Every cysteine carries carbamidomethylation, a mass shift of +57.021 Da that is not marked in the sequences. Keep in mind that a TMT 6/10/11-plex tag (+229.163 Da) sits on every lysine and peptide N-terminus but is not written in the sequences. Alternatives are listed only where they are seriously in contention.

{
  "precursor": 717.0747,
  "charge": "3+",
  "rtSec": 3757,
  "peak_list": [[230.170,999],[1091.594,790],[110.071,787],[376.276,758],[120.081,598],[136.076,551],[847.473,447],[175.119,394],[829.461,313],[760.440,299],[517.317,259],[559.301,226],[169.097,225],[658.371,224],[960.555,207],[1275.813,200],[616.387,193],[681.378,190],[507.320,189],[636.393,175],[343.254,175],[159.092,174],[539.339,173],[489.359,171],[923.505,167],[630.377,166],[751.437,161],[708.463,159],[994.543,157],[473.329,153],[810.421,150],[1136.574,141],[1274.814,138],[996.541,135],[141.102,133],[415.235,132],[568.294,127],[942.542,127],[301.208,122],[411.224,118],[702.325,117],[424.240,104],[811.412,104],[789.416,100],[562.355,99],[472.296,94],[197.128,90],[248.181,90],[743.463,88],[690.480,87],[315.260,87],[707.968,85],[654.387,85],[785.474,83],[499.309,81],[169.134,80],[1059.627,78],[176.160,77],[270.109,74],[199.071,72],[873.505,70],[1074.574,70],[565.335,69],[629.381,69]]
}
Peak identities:
175.119 → y1
811.412 → y7
1136.574 → y10
343.254 → b1
472.296 → b2
507.320 → b5 2+
559.301 → y5-H2O
315.260 → a1
120.081 → F immonium
230.170 → whole tag
Matches:
  LESPKPVESFASMLR - probable, 90%
Molecular formula: C91[13C]8H163N21[15N]2O27S | Theoretical neutral mass: 2148.2019 Da | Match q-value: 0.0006

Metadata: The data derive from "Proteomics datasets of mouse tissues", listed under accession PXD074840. Derived from Mus musculus. Recorded for this sample: strain: C57BL/6N; sex: male and female mixed in TMT set. Proteins were cut into peptides with trypsin. Spectra from Orbitrap Exploris 240, fragmentation method HCD.